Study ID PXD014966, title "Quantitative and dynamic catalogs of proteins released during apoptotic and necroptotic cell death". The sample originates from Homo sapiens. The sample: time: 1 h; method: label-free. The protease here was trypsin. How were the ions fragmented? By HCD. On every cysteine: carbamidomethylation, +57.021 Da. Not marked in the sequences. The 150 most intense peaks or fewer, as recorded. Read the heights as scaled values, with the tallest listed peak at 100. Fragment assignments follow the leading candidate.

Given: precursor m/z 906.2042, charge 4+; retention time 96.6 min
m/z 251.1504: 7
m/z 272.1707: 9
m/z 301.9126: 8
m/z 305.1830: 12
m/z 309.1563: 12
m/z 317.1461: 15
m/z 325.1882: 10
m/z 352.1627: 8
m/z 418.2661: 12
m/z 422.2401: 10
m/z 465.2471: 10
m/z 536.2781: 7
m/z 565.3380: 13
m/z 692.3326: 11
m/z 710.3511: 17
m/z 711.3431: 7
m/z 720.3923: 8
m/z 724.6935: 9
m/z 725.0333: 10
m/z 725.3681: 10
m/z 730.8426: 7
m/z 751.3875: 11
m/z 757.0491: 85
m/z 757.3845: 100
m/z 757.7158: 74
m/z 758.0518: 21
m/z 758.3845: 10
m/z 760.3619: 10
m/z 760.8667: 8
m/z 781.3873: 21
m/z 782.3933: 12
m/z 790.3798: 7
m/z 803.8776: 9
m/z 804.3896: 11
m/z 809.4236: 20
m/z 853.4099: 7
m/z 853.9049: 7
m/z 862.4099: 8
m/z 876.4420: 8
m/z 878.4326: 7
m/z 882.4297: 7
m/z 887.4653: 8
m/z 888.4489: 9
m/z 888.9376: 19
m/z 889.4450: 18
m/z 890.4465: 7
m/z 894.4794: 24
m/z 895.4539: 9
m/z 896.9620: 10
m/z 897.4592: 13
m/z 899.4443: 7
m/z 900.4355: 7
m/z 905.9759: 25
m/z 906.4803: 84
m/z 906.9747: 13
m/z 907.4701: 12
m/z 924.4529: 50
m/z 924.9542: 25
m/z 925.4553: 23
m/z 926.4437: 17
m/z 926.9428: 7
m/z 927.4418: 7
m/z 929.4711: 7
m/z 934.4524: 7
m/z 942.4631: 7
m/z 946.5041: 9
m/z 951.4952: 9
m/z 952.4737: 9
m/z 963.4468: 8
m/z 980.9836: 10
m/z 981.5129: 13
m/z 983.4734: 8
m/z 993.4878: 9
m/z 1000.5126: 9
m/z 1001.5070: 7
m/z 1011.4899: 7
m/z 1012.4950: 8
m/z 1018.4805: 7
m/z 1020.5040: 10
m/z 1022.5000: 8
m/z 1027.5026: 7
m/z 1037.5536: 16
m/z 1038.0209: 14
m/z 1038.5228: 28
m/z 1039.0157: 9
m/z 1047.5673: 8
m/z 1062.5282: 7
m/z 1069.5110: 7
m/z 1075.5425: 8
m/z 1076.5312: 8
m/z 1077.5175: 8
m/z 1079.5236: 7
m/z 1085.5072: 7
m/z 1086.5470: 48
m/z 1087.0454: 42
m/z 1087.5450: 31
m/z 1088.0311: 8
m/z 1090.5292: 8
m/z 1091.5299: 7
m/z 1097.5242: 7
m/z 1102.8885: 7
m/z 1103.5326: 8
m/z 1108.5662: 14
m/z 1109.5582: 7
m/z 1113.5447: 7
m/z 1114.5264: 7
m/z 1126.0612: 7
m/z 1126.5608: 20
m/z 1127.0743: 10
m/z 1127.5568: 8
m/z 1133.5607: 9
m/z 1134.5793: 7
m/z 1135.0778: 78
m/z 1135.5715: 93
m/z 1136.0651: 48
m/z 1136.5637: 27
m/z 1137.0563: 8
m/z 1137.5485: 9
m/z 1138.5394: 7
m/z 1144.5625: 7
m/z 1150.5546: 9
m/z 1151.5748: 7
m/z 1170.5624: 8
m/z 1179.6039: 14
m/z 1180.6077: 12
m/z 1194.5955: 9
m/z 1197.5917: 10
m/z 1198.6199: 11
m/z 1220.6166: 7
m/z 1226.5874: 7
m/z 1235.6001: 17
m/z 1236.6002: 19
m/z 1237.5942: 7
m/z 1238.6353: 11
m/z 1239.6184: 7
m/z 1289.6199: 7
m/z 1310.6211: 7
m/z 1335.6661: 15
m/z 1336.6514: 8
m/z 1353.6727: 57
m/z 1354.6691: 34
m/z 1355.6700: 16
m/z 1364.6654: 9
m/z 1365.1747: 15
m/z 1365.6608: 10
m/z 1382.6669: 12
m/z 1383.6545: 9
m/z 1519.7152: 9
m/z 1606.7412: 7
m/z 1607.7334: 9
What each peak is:
mz,ion
757.3845,y20 3+ isotope
1135.5715,y20 2+ isotope
757.0491,y20 3+
1135.0778,y20 2+
757.7158,y20 3+ 2nd isotope
1353.6727,b14
924.4529,y16 2+
1086.5470,y19 2+
1136.0651,y20 2+ 2nd isotope
1087.0454,y19 2+ isotope
1354.6691,b14 isotope
1087.5450,y19 2+ 2nd isotope
1038.5228,b11
1136.5637,y20 2+ 3rd isotope
924.9542,y16 2+ isotope
894.4794,b9
925.4553,y16 2+ 2nd isotope
758.0518,y20 3+ 3rd isotope
781.3873,b8
1126.5608,y20-NH3 2+
888.9376,y15 2+
1236.6002,y10 isotope
889.4450,y15 2+ isotope
1235.6001,y10
1355.6700,b14 2nd isotope
1365.1747,y25 2+ isotope
317.1461,b4
1335.6661,b14-H2O
1038.0209,y18 2+
565.3380,y5
1382.6669,y11
782.3933,b8 isotope
418.2661,y4
305.1830,y3
309.1563,PPN internal
1238.6353,b13
692.3326,y18 3+
760.3619,y12 2+
725.3681,y19 3+ 2nd isotope
725.0333,y19 3+ isotope
980.9836,y17 2+
1020.5040,b11-H2O
422.2401,PPNI internal
325.1882,PNI internal
465.2471,y8-NH3 2+
993.4878,y27 3+
1519.7152,y12
1607.7334,y13 isotope
803.8776,y13 2+
951.4952,b10
1364.6654,y25 2+
946.5041,y8
724.6935,y19 3+
1075.5425,y9
760.8667,y12 2+ isotope
1077.5175,y19-H2O 2+
352.1627,DVH internal
876.4420,b9-H2O
1220.6166,b13-H2O
1606.7412,y13
1237.5942,y10 2nd isotope
1126.0612,y20-H2O 2+
251.1504,HI internal
Top hit: SSAALDVHIGSLSDPPNIAGLSHFCEHMLFLGTK
How sure: 99%
Modified residues: only the fixed ones
Mass error: +3.3 ppm
Share of listed intensity explained: 62%
Backbone bonds with an ion: 22 of 33
From protein: Insulin-degrading enzyme (IDE, P14735)
Protein positions: 86-119
Taxon: Homo sapiens
Observed mass: 3620.788 Da
Order not fixed by the main ion series: S1-A4, L5-V7, L12-S13, G20-L21, H27-L29, G32-K34